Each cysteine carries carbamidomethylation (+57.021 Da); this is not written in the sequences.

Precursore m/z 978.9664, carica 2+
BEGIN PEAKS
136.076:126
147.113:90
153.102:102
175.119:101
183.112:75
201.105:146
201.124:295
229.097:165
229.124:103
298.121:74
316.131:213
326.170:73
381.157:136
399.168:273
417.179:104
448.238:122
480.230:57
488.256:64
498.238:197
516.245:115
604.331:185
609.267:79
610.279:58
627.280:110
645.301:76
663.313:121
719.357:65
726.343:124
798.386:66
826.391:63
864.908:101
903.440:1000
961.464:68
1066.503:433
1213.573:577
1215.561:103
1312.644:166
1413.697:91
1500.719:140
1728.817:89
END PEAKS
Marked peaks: {"Imm-Y": 136.076, "y1": 147.113, "a2": 201.124, "internal PMS-H2O": 298.121, "internal PMS": 316.131, "b3": 326.170, "internal PMST": 417.179, "y4": 448.238, "internal PMSTV": 516.245, "y6": 604.331, "b6-H2O": 627.280, "internal PMSTVF": 663.313, "y7": 719.357, "b7-H2O": 726.343, "y16++": 864.908, "y9": 903.440, "y10": 1066.503, "y11": 1213.573, "y12": 1312.644, "y13": 1413.697, "y14": 1500.719, "y16": 1728.817}
Assignment: (ac)-SVPMSTVFYPSDGVATEK (good, 85%)
Calculated mass: 1955.9186 Da; Mass error: -0.2 ppm; Explained intensity: 70%; Cleavages seen: 12 of 17; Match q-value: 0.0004; Protein: Transketolase (Tkt, P40142); Location: 439-456; Protein's organism: Mus musculus; Stretches of unproven order: S1-V2, P10-S11, G13-V14, A15-E17

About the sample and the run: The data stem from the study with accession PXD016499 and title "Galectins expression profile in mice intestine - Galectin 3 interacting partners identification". Sample organism: Mus musculus. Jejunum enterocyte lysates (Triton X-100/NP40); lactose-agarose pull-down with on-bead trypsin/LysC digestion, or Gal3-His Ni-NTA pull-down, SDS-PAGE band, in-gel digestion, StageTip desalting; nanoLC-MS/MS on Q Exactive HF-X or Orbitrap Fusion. Sample conditions: strain: C57BL/6; material: jejunum enterocytes. Proteins were digested with trypsin. Ion dissociation was performed by HCD.